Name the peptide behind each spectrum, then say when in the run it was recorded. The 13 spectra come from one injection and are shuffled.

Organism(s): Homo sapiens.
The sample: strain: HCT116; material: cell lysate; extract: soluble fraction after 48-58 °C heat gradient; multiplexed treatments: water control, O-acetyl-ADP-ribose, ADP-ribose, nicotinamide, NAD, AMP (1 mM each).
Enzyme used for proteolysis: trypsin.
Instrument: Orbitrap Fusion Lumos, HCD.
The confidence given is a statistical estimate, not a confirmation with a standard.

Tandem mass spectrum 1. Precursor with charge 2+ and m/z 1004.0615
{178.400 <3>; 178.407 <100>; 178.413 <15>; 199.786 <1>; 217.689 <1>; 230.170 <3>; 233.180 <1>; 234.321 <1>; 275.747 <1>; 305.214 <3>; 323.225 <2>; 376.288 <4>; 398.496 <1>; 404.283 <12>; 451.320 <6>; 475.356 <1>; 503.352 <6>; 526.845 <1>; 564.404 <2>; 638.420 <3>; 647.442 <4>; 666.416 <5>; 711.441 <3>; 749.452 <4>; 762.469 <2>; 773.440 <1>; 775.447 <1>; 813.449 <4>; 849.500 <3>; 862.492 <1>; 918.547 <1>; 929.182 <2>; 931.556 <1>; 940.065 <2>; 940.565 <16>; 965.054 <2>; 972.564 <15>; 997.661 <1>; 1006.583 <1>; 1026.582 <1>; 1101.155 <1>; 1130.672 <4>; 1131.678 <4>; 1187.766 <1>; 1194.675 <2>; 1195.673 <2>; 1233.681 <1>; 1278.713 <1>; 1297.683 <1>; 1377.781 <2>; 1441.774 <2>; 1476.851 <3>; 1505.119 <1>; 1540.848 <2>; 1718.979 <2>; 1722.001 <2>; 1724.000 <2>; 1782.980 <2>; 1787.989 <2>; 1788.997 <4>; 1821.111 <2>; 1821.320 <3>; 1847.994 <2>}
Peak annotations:
451.320	y(1) +K[+304.2071]
564.404	y(2) +L
711.441	y(3) +M[+15.9949]
1026.582	y(6) +LSD
1194.675	y(8) +PA
404.283	b(1) +[+304.2071]-V
503.352	b(2) +V
666.416	b(3) +Y
813.449	b(4) +M[+15.9949]
647.442	y(3)-CH4SO
762.469	y(4)-CH4SO
849.500	y(5)-CH4SO
1130.672	y(8)-CH4SO
749.452	b(4)-CH4SO
376.288	a(1)
475.356	a(2)
638.420	a(3)
305.214	cleaved tag
1131.678	y(8)-CH4SO isotope
1195.673	y(8) isotope
Rank 1: [+304.2071]-VVYM[+15.9949]PALSDM[+15.9949]LK[+304.2071]
Estimated probability: 99%
RT (min): 58.4

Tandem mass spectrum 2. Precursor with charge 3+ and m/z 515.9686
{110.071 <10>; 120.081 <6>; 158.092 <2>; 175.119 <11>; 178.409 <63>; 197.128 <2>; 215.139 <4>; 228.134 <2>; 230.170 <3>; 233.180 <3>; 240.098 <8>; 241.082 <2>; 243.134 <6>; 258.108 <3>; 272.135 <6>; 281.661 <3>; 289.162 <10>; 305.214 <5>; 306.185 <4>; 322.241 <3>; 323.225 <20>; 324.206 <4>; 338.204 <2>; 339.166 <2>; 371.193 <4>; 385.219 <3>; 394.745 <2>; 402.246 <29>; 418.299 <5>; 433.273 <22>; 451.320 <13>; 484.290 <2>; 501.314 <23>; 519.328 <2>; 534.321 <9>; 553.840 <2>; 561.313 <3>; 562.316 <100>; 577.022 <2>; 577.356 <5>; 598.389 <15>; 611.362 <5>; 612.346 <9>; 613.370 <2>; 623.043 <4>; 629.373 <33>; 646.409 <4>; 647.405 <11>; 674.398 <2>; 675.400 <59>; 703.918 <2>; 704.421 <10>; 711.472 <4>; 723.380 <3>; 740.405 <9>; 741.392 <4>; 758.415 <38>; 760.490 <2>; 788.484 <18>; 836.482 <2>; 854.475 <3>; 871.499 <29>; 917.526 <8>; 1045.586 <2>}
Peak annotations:
175.119	y(1) +R
289.162	y(2) +N
402.246	y(3) +L
501.314	y(4) +V
629.373	y(5) +Q
758.415	y(6) +E
871.499	y(7) +L
433.273	b(1) +[+304.2071]-Q
562.316	b(2) +E
675.400	b(3) +I
788.484	b(4) +L
917.526	b(5) +E
1045.586	b(6) +Q
158.092	y(1)-NH3
272.135	y(2)-NH3
385.219	y(3)-NH3
484.290	y(4)-NH3
612.346	y(5)-NH3
740.405	y(6)-H2O
741.392	y(6)-NH3
854.475	y(7)-NH3
534.321	a(2)
647.405	a(3)
760.490	a(4)
215.139	EI-CO internal
228.134	QV internal
240.098	EQ-H2O internal
243.134	EI internal
258.108	EQ internal
371.193	LEQ internal
305.214	cleaved tag
Rank 1: [+304.2071]-QEILEQVLNR
Estimated probability: 99%
RT (min): 65.3

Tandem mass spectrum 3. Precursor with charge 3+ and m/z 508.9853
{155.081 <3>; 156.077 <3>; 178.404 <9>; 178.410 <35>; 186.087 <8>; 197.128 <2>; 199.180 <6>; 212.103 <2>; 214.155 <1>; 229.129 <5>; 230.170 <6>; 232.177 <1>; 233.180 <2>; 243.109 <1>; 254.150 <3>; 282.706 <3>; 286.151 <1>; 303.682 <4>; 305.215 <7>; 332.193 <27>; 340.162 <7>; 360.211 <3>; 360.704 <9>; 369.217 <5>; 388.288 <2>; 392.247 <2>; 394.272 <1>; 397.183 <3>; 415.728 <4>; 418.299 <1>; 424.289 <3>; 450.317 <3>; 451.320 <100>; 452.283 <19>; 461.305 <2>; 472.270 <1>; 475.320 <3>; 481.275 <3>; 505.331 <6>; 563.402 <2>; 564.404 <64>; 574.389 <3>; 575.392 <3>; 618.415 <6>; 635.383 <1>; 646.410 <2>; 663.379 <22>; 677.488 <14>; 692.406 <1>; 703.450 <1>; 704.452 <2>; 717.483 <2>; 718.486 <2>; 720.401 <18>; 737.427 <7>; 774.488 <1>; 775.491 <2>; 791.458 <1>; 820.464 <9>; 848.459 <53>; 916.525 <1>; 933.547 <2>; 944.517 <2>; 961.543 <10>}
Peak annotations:
451.320	y(1) +K[+304.2071]
564.404	y(2) +I
282.706	y(2)++
677.488	y(3) +L
452.283	b(1) +[+304.2071]-F
663.379	b(4) +GPG
720.401	b(5) +G
848.459	b(6) +Q
961.543	b(7) +L
944.517	b(7)-NH3
424.289	a(1)
635.383	a(4)
692.406	a(5)
820.464	a(6)
933.547	a(7)
155.081	GP internal
186.087	GQ internal
212.103	GPG internal
243.109	GGQ internal
340.162	PGGQ internal
305.215	cleaved tag
Rank 1: [+304.2071]-FGPGGQLIK[+304.2071]
Estimated probability: 99%
RT (min): 50.5

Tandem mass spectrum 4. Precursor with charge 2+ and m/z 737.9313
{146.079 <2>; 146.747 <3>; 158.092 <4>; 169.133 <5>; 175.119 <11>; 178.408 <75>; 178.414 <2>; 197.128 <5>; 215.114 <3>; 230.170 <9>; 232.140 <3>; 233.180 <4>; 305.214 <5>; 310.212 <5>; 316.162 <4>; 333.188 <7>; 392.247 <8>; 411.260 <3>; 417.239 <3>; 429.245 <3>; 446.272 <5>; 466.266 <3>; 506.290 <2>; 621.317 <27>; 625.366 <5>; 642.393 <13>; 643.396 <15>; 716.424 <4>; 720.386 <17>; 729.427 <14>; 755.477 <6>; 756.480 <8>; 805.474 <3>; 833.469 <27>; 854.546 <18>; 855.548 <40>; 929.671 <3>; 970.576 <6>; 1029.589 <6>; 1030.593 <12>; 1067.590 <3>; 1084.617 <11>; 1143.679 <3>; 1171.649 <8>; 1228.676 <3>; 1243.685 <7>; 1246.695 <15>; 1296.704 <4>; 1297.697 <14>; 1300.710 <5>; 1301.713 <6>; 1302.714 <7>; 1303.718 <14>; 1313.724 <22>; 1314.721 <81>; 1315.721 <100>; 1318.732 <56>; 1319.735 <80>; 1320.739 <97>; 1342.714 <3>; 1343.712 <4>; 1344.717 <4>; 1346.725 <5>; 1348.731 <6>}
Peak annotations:
175.119	y(1) +R
232.140	y(2) +G
333.188	y(3) +T
446.272	y(4) +I
642.393	y(6) +PV
755.477	y(7) +L
854.546	y(8) +V
392.247	b(1) +[+304.2071]-S
506.290	b(2) +N
621.317	b(3) +D
720.386	b(4) +V
833.469	b(5) +L
1029.589	b(7) +PV
158.092	y(1)-NH3
215.114	y(2)-NH3
316.162	y(3)-NH3
429.245	y(4)-NH3
625.366	y(6)-NH3
805.474	a(5)
305.214	cleaved tag
Rank 1: [+304.2071]-SNDVLPVITGR
Estimated probability: 99%
RT (min): 46.1

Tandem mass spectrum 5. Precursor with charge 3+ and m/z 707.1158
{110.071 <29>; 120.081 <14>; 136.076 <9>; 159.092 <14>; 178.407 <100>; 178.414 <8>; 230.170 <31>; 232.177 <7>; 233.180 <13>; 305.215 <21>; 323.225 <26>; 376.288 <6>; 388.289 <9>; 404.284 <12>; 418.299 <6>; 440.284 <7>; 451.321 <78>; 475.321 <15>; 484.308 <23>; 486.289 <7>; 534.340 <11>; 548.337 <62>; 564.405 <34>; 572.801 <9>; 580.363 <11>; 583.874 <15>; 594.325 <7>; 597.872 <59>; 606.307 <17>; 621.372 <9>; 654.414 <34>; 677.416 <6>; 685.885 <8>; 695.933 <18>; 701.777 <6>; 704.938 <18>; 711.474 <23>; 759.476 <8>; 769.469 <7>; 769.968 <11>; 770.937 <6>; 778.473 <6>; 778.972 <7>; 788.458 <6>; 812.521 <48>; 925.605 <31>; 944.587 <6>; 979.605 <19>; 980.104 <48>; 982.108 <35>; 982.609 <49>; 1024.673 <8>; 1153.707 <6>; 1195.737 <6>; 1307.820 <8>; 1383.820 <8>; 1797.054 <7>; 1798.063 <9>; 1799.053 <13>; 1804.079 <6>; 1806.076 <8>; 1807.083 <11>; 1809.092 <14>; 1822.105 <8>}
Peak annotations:
451.321	y(1) +K[+304.2071]
564.405	y(2) +L
711.474	y(3) +F
812.521	y(4) +T
925.605	y(5) +I
1024.673	y(6) +V
484.308	b(3)++ +[+304.2071]-K[+304.2071]TE
548.337	b(4)++ +Q
597.872	b(5)++ +V
1307.820	b(6) +I
654.414	b(6)++
704.938	b(7)++ +T
778.473	b(8)++ +F
695.933	b(7)-H2O++
769.469	b(8)-H2O++
120.081	imm(F)
305.215	cleaved tag
769.968	b(8)-H2O++ isotope
778.972	b(8)++ isotope
Rank 1: [+304.2071]-K[+304.2071]TEQVITFLK[+304.2071]
Estimated probability: 99%
RT (min): 64.0

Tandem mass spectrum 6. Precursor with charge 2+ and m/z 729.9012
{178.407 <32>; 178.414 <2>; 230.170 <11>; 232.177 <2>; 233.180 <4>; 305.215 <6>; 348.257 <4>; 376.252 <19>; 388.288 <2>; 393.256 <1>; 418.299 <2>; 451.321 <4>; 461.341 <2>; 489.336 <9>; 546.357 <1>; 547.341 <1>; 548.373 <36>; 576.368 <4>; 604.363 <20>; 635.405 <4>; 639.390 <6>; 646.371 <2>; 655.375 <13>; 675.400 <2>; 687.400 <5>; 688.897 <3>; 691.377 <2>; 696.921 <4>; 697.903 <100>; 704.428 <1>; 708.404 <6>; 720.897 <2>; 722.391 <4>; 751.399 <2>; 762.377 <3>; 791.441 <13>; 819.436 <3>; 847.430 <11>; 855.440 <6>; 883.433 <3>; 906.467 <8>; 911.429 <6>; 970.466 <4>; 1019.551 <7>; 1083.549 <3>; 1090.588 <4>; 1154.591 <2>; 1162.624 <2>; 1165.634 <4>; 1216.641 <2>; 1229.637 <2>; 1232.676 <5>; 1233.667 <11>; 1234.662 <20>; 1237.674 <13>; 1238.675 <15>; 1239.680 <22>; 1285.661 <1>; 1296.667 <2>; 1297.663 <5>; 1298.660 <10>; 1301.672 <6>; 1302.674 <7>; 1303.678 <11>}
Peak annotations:
451.321	y(1) +K[+304.2071]
548.373	y(2) +P
708.404	y(3) +C[+57.0215]
855.440	y(4) +M[+15.9949]
970.466	y(5) +D
1083.549	y(6) +I
376.252	b(1) +[+304.2071]-A
489.336	b(2) +I
604.363	b(3) +D
751.399	b(4) +M[+15.9949]
911.429	b(5) +C[+57.0215]
691.377	y(3)-NH3
791.441	y(4)-CH4SO
906.467	y(5)-CH4SO
1019.551	y(6)-CH4SO
687.400	b(4)-CH4SO
847.430	b(5)-CH4SO
348.257	a(1)
461.341	a(2)
576.368	a(3)
883.433	a(5)
697.903	precursor-CH4SO++
720.897	precursor-H2O++
305.215	cleaved tag
Rank 1: [+304.2071]-AIDM[+15.9949]C[+57.0215]PK[+304.2071]
Estimated probability: 99%
RT (min): 14.1

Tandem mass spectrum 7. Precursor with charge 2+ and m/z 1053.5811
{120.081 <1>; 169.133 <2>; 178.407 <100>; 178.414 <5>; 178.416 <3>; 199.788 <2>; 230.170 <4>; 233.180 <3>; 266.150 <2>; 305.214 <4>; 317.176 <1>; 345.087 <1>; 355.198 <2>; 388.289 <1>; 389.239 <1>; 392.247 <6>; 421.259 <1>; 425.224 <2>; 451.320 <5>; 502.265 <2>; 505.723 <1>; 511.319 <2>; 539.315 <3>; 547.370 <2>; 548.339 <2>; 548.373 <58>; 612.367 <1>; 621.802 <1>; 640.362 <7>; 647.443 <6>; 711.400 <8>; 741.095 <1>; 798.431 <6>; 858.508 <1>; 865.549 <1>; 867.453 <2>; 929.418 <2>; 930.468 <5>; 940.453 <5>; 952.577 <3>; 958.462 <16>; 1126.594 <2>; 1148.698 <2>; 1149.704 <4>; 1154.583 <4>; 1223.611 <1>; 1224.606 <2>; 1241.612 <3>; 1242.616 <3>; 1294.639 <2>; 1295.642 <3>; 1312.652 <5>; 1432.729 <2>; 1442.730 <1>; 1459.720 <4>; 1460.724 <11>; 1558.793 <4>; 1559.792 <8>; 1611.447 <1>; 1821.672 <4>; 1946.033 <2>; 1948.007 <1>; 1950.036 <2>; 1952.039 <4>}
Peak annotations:
451.320	y(1) +K[+304.2071]
548.373	y(2) +P
647.443	y(3) +V
865.549	y(5) +AF
952.577	y(6) +S
1148.698	y(8) +PV
392.247	b(1) +[+304.2071]-S
539.315	b(2) +F
640.362	b(3) +T
711.400	b(4) +A
798.431	b(5) +S
958.462	b(6) +C[+57.0215]
1154.583	b(8) +PV
1241.612	b(9) +S
1312.652	b(10) +A
1459.720	b(11) +F
1558.793	b(12) +V
940.453	b(6)-H2O
1223.611	b(9)-H2O
1294.639	b(10)-H2O
511.319	a(2)
612.367	a(3)
930.468	a(6)
1126.594	a(8)
355.198	PVSA internal
502.265	PVSAF internal
120.081	imm(F)
305.214	cleaved tag
1224.606	b(9)-H2O isotope
1242.616	b(9) isotope
Rank 1: [+304.2071]-SFTASC[+57.0215]PVSAFVPK[+304.2071]
Estimated probability: 99%
RT (min): 68.7

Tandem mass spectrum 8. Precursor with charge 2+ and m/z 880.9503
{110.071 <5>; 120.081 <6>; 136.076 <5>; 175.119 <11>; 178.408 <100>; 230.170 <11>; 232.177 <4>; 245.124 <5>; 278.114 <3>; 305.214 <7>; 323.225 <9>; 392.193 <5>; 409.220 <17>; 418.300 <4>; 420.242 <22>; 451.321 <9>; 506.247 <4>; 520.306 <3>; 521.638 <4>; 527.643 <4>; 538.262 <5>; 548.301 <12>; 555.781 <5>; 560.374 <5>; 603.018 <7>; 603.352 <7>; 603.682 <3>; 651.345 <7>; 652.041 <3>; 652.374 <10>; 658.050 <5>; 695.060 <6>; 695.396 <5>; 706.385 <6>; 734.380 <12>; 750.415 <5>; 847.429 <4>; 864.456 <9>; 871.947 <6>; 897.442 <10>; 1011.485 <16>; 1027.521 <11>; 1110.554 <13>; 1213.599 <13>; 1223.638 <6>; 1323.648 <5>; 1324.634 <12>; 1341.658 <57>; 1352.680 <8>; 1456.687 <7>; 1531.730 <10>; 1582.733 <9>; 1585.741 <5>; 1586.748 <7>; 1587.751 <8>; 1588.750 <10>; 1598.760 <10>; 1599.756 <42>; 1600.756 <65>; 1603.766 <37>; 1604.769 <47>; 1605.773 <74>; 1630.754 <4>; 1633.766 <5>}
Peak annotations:
175.119	y(1) +R
409.220	y(3) +FS
538.262	y(4) +E
651.345	y(5) +L
750.415	y(6) +V
864.456	y(7) +N
1027.521	y(8) +Y
1213.599	y(9) +W
1341.658	y(10) +Q
420.242	b(1) +[+304.2071]-D
548.301	b(2) +Q
734.380	b(3) +W
897.442	b(4) +Y
1011.485	b(5) +N
1110.554	b(6) +V
1223.638	b(7) +L
1352.680	b(8) +E
245.124	y(2)-NH3
392.193	y(3)-NH3
847.429	y(7)-NH3
1323.648	y(10)-H2O
1324.634	y(10)-NH3
520.306	a(2)
706.385	a(3)
871.947	precursor-H2O++
120.081	imm(F)
136.076	imm(Y)
305.214	cleaved tag
Rank 1: [+304.2071]-DQWYNVLEFSR
Estimated probability: 99%
RT (min): 75.8

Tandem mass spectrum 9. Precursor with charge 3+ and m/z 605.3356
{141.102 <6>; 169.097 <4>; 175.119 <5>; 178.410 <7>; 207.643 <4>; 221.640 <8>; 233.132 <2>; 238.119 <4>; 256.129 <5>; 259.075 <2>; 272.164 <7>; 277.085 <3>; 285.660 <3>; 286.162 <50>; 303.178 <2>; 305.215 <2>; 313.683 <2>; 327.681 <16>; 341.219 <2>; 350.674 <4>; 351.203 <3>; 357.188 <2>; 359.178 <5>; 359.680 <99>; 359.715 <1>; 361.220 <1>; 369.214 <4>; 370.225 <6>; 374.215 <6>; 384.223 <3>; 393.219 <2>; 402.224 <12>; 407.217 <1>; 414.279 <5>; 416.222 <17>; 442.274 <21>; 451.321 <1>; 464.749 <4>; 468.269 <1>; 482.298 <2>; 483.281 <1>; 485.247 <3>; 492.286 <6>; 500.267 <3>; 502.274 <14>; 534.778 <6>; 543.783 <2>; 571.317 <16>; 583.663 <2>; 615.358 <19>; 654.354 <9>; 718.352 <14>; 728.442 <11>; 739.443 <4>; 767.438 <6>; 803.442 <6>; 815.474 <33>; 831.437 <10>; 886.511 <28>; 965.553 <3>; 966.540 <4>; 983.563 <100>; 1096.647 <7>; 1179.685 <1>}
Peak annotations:
175.119	y(1) +R
303.178	y(2) +Q
374.215	y(3) +A
502.274	y(4) +Q
615.358	y(5) +I
728.442	y(6) +L
815.474	y(7) +S
886.511	y(8) +A
983.563	y(9) +P
492.286	y(9)++
1096.647	y(10) +L
442.274	b(1) +[+304.2071]-H
221.640	b(1)++
571.317	b(2) +E
286.162	b(2)++
718.352	b(3) +M[+15.9949]
359.680	b(3)++
831.437	b(4) +L
416.222	b(4)++
464.749	b(5)++ +P
500.267	b(6)++ +A
543.783	b(7)++ +S
357.188	y(3)-NH3
485.247	y(4)-NH3
965.553	y(9)-H2O
966.540	y(9)-NH3
483.281	y(9)-H2O++
1179.685	y(11)-CH4SO
654.354	b(3)-CH4SO
350.674	b(3)-H2O++
767.438	b(4)-CH4SO
407.217	b(4)-H2O++
534.778	b(7)-H2O++
414.279	a(1)
803.442	a(4)
141.102	PA-CO internal
169.097	PA internal
238.119	PAS-H2O internal
256.129	PAS internal
259.075	EM[+15.9949]-H2O internal
277.085	EM[+15.9949] internal
369.214	LPAS internal
482.298	PASLI internal
305.215	cleaved tag
Rank 1: [+304.2071]-HEM[+15.9949]LPASLIQAQR
Estimated probability: 99%
RT (min): 21.8

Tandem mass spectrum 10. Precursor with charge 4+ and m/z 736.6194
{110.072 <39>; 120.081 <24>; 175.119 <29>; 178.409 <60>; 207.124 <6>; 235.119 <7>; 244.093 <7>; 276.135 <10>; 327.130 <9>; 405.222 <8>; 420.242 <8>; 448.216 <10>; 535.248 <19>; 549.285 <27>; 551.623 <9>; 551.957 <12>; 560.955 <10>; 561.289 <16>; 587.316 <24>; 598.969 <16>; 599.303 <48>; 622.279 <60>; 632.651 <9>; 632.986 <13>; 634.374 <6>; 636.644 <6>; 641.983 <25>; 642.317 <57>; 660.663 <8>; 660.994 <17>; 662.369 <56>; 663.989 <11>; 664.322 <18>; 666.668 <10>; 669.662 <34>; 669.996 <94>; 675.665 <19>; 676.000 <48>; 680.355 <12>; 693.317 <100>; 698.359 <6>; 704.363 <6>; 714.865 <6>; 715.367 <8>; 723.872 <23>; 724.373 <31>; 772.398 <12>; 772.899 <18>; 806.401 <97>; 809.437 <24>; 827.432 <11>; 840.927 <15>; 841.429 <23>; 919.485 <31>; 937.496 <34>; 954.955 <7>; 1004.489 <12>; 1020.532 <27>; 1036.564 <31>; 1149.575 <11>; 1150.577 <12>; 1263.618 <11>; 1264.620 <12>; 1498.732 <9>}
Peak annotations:
175.119	y(1) +R
448.216	y(4) +GTD
535.248	y(5) +S
622.279	y(6) +S
693.317	y(7) +A
806.401	y(8) +L
919.485	y(9) +I
1020.532	y(10) +T
1149.575	y(11) +E
1263.618	y(12) +N
636.644	y(17)+++
669.662	y(18)+++ +V
420.242	b(1) +[+304.2071]-D
549.285	b(2) +E
662.369	b(3) +I
809.437	b(4) +F
937.496	b(5) +Q
1036.564	b(6) +V
587.316	b(7)++ +H
680.355	b(8)++ +W
723.872	b(9)++ +S
772.398	b(10)++ +P
840.927	b(11)++ +H
560.955	b(11)+++
598.969	b(12)+++ +N
641.983	b(13)+++ +E
675.665	b(14)+++ +T
714.865	b(9)-H2O++
1004.489	b(14)-NH3++
634.374	a(3)
207.124	PH-CO internal
235.119	PH internal
244.093	NE internal
276.135	FQ internal
110.072	imm(H)
120.081	imm(F)
561.289	b(11)+++ isotope
642.317	b(13)+++ isotope
715.367	b(9)-H2O++ isotope
724.373	b(9)++ isotope
772.899	b(10)++ isotope
841.429	b(11)++ isotope
1150.577	y(11) isotope
1264.620	y(12) isotope
Rank 1: [+304.2071]-DEIFQVHWSPHNETILASSGTDR
Estimated probability: 99%
RT (min): 59.8

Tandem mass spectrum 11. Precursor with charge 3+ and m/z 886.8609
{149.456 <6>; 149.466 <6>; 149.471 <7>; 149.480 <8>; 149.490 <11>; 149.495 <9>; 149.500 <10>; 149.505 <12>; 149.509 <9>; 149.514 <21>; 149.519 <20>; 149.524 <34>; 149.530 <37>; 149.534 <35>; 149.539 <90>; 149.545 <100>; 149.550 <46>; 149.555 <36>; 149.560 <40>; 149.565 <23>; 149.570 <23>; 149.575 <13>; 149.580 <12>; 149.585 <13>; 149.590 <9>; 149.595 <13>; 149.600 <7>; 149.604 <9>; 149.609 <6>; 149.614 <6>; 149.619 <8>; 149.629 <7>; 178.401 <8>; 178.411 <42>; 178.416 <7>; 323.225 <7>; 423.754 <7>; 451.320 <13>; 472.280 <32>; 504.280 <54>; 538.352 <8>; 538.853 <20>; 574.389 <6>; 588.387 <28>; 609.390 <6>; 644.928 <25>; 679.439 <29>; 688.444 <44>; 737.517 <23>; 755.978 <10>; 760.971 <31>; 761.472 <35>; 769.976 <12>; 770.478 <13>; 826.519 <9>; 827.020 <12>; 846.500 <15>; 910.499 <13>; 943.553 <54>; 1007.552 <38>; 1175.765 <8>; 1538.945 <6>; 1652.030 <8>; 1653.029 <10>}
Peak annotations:
451.320	y(1) +K[+304.2071]
538.352	y(2) +S
609.390	y(3) +A
910.499	y(6) +PGM[+15.9949]
1007.552	y(7) +P
504.280	y(7)++
737.517	b(1) +[+304.2071]-K[+304.2071]
538.853	b(4)++ +PEL
1175.765	b(5) +V
588.387	b(5)++
644.928	b(6)++ +I
688.444	b(7)++ +S
1538.945	b(8) +Y
769.976	b(8)++
1652.030	b(9) +L
826.519	b(9)++
846.500	y(6)-CH4SO
943.553	y(7)-CH4SO
472.280	y(7)-CH4SO++
679.439	b(7)-H2O++
760.971	b(8)-H2O++
761.472	b(8)-H2O++ isotope
770.478	b(8)++ isotope
827.020	b(9)++ isotope
1653.029	b(9) isotope
Rank 1: [+304.2071]-K[+304.2071]PELVISYLPPGM[+15.9949]ASK[+304.2071]
Estimated probability: 99%
RT (min): 69.8

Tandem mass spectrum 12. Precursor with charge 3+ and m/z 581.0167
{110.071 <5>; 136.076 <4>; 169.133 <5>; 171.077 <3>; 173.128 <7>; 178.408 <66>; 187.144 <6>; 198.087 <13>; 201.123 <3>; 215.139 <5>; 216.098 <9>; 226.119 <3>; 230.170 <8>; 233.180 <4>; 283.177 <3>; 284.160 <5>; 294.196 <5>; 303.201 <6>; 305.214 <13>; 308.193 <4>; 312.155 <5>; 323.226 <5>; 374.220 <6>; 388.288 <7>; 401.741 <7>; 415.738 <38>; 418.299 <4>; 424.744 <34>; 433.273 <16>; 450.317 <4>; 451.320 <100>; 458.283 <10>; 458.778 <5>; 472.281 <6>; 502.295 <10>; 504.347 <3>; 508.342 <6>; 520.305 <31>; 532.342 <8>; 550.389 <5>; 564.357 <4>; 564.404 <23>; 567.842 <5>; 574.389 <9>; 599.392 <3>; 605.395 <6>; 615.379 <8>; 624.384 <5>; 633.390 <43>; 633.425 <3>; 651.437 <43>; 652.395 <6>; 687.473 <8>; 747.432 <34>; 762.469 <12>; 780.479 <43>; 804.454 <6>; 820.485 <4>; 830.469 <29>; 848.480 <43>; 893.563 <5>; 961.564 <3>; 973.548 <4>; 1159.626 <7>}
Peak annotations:
451.320	y(1) +K[+304.2071]
564.404	y(2) +L
651.437	y(3) +S
780.479	y(4) +E
893.563	y(5) +I
433.273	b(1) +[+304.2071]-Q
520.305	b(2) +S
633.390	b(3) +I
747.432	b(4) +N
848.480	b(5) +T
961.564	b(6) +I
633.425	y(3)-H2O
762.469	y(4)-H2O
502.295	b(2)-H2O
615.379	b(3)-H2O
830.469	b(5)-H2O
1159.626	b(8)-H2O
605.395	a(3)
820.485	a(5)
173.128	SI-CO internal
187.144	TI-CO internal
198.087	NT-H2O internal
201.123	SI internal
215.139	TI internal
216.098	NT internal
305.214	cleaved tag
Rank 1: [+304.2071]-QSINTIESLK[+304.2071]
Estimated probability: 99%
RT (min): 44.9

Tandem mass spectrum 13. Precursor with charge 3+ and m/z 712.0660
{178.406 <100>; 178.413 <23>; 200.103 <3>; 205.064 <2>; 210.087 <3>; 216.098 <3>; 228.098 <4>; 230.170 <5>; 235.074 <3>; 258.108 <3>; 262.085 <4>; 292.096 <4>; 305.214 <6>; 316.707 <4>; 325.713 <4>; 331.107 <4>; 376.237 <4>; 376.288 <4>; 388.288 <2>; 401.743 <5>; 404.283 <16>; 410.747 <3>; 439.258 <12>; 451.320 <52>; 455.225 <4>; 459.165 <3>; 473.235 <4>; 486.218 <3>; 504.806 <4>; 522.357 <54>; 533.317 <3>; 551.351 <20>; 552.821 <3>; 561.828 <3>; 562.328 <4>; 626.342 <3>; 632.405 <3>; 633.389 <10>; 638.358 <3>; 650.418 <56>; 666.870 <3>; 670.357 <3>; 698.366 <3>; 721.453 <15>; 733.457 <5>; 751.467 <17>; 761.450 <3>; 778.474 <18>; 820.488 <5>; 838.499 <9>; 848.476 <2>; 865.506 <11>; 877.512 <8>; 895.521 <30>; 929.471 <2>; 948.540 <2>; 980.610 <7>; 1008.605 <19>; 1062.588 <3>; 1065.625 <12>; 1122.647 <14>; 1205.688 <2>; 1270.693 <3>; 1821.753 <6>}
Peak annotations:
451.320	y(1) +K[+304.2071]
522.357	y(2) +A
325.713	y(3)++ +Q
721.453	y(4) +A
778.474	y(5) +G
865.506	y(6) +S
404.283	b(1) +[+304.2071]-V
551.351	b(2) +F
650.418	b(3) +V
751.467	b(4) +T
838.499	b(5) +S
895.521	b(6) +G
1008.605	b(7) +L
1065.625	b(8) +G
1122.647	b(9) +G
633.389	y(3)-NH3
761.450	y(5)-NH3
848.476	y(6)-NH3
948.540	y(7)-CH4SO
1062.588	y(9)-CH4SO
632.405	b(3)-H2O
733.457	b(4)-H2O
820.488	b(5)-H2O
877.512	b(6)-H2O
1205.688	b(10)-CH4SO
376.288	a(1)
980.610	a(7)
200.103	AQ internal
205.064	GM[+15.9949] internal
216.098	SGA internal
235.074	M[+15.9949]S internal
262.085	GGM[+15.9949] internal
292.096	GM[+15.9949]S internal
305.214	cleaved tag
Rank 1: [+304.2071]-VFVTSGLGGM[+15.9949]SGAQAK[+304.2071]
Estimated probability: 99%
RT (min): 47.9